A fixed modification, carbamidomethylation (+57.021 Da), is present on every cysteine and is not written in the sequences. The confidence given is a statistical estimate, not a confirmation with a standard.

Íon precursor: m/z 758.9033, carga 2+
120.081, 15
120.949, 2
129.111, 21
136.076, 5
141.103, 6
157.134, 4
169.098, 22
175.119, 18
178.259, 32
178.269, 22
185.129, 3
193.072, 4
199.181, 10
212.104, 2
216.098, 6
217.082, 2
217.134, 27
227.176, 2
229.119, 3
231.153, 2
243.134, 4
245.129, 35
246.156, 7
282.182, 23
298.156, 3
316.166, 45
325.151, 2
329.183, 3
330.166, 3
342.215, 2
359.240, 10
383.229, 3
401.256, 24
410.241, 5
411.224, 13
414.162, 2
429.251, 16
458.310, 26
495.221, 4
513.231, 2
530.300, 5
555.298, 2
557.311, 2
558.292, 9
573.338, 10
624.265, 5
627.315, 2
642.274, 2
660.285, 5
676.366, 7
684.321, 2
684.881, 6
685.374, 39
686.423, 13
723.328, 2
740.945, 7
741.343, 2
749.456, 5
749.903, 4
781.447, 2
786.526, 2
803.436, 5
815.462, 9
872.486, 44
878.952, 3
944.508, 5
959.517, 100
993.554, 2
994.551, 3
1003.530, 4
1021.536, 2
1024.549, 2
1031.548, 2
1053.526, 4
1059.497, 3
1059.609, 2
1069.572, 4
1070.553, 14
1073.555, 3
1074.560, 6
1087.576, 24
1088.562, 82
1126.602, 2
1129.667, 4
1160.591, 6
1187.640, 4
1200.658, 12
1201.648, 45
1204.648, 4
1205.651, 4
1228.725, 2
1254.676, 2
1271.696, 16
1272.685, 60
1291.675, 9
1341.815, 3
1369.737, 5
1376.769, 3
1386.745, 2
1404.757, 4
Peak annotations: 175.119 y1, 246.156 y2, 359.240 y3, 458.310 y4, 573.338 y5, 686.423 y6, 815.462 y7, 872.486 y8, 959.517 y9, 1088.562 y10, 1201.648 y11, 1272.685 y12, 1369.737 y13, 685.374 y13^2, 245.129 b2, 316.166 b3, 429.251 b4, 558.292 b5, 1059.497 b10, 342.215 y3-NH3, 1070.553 y10-H2O, 1254.676 y12-H2O, 676.366 y13-H2O^2, 298.156 b3-H2O, 627.315 b6-H2O, 217.134 a2, 401.256 a4, 530.300 a5, 749.903 prec-H2O^2, 141.103 internal PA-CO, 157.134 internal AL-CO, 169.098 internal PA, 185.129 internal AL, 217.082 internal Q(deam)S, 229.119 internal ID, 243.134 internal LQ(deam), 282.182 internal PAL, 330.166 internal LQ(deam)S, 411.224 internal PALQ(deam), 120.081 immonium F
Top hit: FPALQ(deam)SGEIDVLAR - very strong, 99%
Calculated mass: 1515.7933 Da
Precursor error: -0.8 ppm
Cleavages seen: 13 of 13
From protein: General L-amino acid ABC transporter, substrate-binding protein (aapJ, Q2K902)
Location: 96-109
Measured neutral mass: 1515.792 Da
Stretches of unproven order: none

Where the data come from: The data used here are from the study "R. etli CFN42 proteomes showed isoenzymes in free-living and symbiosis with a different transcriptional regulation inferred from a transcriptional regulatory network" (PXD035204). Organism of origin: Rhizobium etli CFN 42. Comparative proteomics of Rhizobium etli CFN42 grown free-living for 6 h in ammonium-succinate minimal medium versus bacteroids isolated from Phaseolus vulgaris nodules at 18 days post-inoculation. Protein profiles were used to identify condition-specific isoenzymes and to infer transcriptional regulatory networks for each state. Proteolysis: trypsin. Spectra were recorded on LTQ using HCD fragmentation.